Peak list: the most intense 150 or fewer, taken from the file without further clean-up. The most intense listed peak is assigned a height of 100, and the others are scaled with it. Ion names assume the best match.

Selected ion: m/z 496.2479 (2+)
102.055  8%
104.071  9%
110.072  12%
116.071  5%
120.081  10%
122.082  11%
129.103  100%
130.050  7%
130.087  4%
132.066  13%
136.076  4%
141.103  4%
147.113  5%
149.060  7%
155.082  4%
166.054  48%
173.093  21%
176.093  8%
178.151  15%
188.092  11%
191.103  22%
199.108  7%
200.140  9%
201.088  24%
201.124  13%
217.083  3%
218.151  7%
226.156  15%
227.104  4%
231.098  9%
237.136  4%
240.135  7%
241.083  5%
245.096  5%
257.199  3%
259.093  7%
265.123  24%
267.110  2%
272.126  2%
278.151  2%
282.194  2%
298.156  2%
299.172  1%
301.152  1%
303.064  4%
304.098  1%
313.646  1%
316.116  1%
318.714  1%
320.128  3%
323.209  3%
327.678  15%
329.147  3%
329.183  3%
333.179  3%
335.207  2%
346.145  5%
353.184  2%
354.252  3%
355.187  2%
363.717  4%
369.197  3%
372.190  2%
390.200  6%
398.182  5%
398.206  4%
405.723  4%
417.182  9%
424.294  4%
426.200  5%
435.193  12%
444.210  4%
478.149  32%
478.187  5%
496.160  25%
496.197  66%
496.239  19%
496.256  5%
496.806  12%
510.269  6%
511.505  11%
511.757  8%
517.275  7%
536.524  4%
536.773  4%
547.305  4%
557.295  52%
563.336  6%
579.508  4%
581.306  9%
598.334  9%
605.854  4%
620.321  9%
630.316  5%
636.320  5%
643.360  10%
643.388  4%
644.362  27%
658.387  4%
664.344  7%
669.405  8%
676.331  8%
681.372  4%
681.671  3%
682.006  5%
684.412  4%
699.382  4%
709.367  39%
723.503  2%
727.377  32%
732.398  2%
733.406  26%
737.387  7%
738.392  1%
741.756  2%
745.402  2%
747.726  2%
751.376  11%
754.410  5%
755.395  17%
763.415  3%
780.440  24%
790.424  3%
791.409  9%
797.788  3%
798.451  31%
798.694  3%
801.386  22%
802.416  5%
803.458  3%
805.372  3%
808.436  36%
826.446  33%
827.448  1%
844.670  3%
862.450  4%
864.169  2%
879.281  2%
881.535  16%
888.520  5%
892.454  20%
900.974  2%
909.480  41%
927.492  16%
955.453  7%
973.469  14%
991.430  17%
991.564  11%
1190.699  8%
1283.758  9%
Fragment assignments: 166.05 [y1 +M[Oxidation]], 265.12 [y2 +V], 620.32 [y5 +RAQ], 733.41 [y6 +L], 862.45 [y7 +E], 259.09 [b2 +EE], 727.38 [b6], 826.45 [b7 +V], 201.12 [y2-CH4SO], 329.18 [y3-CH4SO], 669.41 [y6-CH4SO], 241.08 [b2-H2O], 510.27 [b4-H2O], 581.31 [b5-H2O], 709.37 [b6-H2O], 355.19 [b6-H2O^2], 808.44 [b7-H2O], 102.06 [a1], 231.10 [a2], 699.38 [a6], 798.45 [a7], 299.17 [internal AQV], 827.45 [b7 M+1]
Best match: EELRAQVM[Oxidation]
Match confidence: 99%
Calculated mass: 990.4804 Da
Explained intensity: 24%
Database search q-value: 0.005
Protein match: Eukaryotic translation initiation factor 5B (EIF5B, O60841)
Protein positions: 854-861
Taxon: Homo sapiens
Order not fixed by the main ion series: R4-Q6

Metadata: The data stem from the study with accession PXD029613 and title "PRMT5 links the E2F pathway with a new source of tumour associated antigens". The sample was taken from Homo sapiens. Immunopeptidomics of HLA class I peptides from HCT116 colon cancer cells treated with the PRMT5 inhibitor T1-44 or DMSO vehicle. The aim is to find retained-intron-derived peptides presented on MHC class I after PRMT5 inhibition. The sample: strain: HCT116; material: colon cancer cells. The peptides under study were measured in the absence of a protease digestion step. Instrument = Orbitrap Fusion Lumos.